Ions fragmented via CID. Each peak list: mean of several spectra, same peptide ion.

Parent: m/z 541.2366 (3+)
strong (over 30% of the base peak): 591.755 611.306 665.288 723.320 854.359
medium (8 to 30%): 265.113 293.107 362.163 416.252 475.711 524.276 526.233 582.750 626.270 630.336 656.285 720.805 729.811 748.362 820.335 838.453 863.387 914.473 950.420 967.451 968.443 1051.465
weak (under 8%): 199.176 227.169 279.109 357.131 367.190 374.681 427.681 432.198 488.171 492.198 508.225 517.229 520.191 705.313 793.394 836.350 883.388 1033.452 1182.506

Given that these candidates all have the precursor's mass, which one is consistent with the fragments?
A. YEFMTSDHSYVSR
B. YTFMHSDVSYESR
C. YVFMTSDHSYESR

A, that is, YEFMTSDHSYVSR. Matches (b and y ions) = 15 for A, 2 for B and 1 for C.

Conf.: 99%
Ions assigned: 524.276 (y4) | 611.306 (y5 +S) | 748.362 (y6 +H) | 374.681 (y6^2+) | 863.387 (y7 +D) | 432.198 (y7^2+) | 950.420 (y8 +S) | 475.711 (y8^2+) | 1051.465 (y9 +T) | 526.233 (y9^2+) | 1182.506 (y10 +M) | 591.755 (y10^2+) | 665.288 (y11^2+ +F) | 729.811 (y12^2+ +E) | 293.107 (b2 +YE) | 1033.452 (y9-18) | 517.229 (y9-18^2+) | 582.750 (y10-18^2+) | 656.285 (y11-18^2+) | 720.805 (y12-18^2+) | 265.113 (a2) | 279.109 (int(FM))